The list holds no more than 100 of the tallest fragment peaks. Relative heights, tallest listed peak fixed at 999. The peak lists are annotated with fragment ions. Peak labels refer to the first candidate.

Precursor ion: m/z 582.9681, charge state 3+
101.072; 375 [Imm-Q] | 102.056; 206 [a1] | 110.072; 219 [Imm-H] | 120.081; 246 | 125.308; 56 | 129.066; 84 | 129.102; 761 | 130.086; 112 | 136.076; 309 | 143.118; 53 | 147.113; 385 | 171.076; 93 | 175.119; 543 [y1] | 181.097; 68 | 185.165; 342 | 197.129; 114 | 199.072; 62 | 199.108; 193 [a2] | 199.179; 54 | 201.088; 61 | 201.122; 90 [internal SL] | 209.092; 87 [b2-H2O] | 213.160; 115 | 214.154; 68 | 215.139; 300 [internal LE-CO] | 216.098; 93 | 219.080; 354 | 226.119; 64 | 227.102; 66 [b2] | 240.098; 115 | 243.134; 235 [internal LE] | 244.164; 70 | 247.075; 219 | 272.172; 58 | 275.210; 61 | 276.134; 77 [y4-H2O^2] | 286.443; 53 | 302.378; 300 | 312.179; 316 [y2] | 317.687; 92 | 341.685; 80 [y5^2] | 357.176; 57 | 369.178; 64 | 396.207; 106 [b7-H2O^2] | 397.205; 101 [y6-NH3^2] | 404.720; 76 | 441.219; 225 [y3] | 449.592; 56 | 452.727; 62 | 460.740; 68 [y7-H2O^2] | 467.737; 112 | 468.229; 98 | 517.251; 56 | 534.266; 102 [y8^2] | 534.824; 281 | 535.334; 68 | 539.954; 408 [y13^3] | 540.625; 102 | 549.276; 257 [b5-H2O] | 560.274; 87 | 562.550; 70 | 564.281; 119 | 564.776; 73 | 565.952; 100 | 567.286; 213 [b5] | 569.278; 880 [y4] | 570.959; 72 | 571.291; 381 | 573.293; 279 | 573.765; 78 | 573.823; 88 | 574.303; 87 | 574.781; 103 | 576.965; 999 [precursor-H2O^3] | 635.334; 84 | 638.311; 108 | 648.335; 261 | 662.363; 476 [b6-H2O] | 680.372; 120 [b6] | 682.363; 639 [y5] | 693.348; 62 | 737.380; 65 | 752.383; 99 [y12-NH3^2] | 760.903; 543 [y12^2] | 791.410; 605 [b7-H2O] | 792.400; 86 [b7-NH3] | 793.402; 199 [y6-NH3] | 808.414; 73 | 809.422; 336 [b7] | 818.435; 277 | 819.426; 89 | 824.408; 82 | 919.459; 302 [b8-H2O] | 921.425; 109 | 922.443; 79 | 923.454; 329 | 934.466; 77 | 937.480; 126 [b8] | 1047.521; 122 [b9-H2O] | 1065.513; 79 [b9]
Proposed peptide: EPPRSLEQQLQEHR [99%]
Molecular formula: C73H119N25O25; Share of listed intensity explained: 53%; Bond coverage: 11 of 13; Species: Homo sapiens; Observed mass: 1745.882 Da; Stretches of unproven order: P3-S5

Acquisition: The sample is from Homo sapiens. Sample details: material: cultured breast cancer cells. The peptides come from proteins digested with trypsin. How were the ions fragmented? By HCD.